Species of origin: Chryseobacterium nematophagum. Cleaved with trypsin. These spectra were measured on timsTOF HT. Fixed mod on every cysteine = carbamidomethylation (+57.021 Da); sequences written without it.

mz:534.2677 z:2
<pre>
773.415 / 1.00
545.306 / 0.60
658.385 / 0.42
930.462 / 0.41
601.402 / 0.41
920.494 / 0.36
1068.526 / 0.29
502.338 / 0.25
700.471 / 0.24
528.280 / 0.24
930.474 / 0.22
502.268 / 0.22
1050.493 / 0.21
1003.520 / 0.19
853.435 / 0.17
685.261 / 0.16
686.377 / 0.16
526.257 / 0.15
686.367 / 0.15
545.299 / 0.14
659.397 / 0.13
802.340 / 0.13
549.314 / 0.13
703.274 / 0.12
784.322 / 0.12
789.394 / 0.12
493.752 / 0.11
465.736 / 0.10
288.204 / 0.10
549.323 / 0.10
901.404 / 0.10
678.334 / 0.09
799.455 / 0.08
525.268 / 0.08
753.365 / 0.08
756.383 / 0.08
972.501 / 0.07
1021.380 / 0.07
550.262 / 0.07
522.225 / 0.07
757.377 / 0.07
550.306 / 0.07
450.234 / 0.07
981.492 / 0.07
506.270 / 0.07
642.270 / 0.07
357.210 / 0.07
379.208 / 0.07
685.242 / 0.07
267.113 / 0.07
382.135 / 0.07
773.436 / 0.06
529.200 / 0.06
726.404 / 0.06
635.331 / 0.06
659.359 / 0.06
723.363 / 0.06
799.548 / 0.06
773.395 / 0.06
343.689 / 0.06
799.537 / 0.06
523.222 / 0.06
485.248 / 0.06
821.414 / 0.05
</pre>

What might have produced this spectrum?
1. M(+15.99)FDIQEIR, 99%

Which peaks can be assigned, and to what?
- 773.415: y6
- 545.306: y4
- 658.385: y5
- 920.494: y7
- 528.280: y4-NH3
- 502.268: precursor-CH4SO++
- 288.204: y2
- 525.268: precursor-H2O++
- 756.383: y6-NH3
- 267.113: a2
- 523.222: b4